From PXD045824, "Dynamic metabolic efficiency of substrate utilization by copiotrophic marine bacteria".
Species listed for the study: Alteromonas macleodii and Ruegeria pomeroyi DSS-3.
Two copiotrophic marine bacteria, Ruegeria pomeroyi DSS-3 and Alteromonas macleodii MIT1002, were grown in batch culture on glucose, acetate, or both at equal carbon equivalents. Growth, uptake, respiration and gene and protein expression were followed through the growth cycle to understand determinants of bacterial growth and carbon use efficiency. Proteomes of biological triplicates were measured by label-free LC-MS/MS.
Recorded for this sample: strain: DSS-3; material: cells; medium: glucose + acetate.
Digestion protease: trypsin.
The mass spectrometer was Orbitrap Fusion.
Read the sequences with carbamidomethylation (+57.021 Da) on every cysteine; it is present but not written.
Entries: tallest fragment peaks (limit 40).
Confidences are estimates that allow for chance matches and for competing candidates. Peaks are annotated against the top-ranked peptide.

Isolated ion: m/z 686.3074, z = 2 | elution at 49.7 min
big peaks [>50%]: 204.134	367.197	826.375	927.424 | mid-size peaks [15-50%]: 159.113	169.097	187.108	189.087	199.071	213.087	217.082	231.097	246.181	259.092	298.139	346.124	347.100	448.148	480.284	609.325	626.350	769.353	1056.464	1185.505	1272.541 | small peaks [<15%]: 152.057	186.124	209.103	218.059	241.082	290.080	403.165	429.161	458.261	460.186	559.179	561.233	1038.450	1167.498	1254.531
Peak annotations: y2 +GK (204.134), y3 +Y (367.197), y4 +I (480.284), y5 +E (609.325), y6 +C (769.353), y7 +G (826.375), y8 +T (927.424), y9 +E (1056.464), y10 +E (1185.505), y11 +S (1272.541), b2 +VS (187.108), y2-18 (186.124), y9-18 (1038.450), y10-18 (1167.498), y11-18 (1254.531), b2-18 (169.097), b3-18 (298.139), a2 (159.113), int SE-28 (189.087), int SE-18 (199.071), int ET-18 (213.087), int SE (217.082), int GC (218.059), int ET (231.097), int EE-18 (241.082), int EE (259.092), int CE (290.080), int SEE (346.124), int GCE (347.100), int CEI (403.165), int ETGC (448.148), int GCEI (460.186)
Possible peptides: {"VSEETGCEIYGK": 0.99}
Chemical formula: C57H90N14O23S
Theoretical neutral mass: 1370.6024 Da
Mass error: -1.6 ppm
Share of listed intensity explained: 90%
Cleavages seen: 10 of 11
Protein: Pyridoxal-phosphate dependent enzyme (SPO1921, Q5LS49)
Protein positions: 22-33
Protein's organism: Ruegeria pomeroyi
Order taken from the database: G11-K12